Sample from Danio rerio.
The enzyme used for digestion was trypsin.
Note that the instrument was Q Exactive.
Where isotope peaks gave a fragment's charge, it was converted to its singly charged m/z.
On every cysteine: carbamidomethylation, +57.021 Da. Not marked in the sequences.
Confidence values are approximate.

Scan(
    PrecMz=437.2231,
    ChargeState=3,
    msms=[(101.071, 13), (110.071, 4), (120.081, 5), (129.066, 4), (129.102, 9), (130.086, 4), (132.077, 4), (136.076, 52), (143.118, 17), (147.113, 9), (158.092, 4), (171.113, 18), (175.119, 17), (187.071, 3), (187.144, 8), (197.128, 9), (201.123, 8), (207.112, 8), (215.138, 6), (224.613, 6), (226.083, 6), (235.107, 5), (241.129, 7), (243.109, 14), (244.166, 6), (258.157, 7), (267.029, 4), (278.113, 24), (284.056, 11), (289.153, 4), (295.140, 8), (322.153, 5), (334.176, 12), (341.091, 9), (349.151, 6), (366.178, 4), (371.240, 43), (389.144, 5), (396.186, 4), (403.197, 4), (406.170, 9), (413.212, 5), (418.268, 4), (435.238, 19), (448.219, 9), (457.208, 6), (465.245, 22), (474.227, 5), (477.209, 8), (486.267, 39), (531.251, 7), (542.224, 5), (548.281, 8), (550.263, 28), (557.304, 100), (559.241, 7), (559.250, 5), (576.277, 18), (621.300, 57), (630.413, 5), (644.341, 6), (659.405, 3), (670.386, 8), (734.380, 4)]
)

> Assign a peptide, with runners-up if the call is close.
VAYNQIADIM[+15.9949]R
Chance of being right: 0.99
Lower-ranked matches: nothing close

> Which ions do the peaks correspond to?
{"101.071": "immonium Q", "136.076": "immonium Y", "143.118": "a2", "158.092": "y1-NH3", "171.113": "b2", "175.119": "y1", "258.157": "y2-CH4SO", "322.153": "y2", "334.176": "b3", "349.151": "internal-AYN", "371.240": "y3-CH4SO", "406.170": "internal-YNQ", "435.238": "y3", "448.219": "b4", "477.209": "internal-AYNQ", "486.267": "y4-CH4SO", "548.281": "a5", "550.263": "y4", "557.304": "y5-CH4SO", "559.250": "b5-NH3", "576.277": "b5", "621.300": "y5", "670.386": "y6-CH4SO", "734.380": "y6"}

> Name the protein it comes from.
Myosin, light chain 1, alkali; skeletal, fast (myl1, Q6P0G6), residues 66 to 76.

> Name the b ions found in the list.
b2, b3, b4 and b5.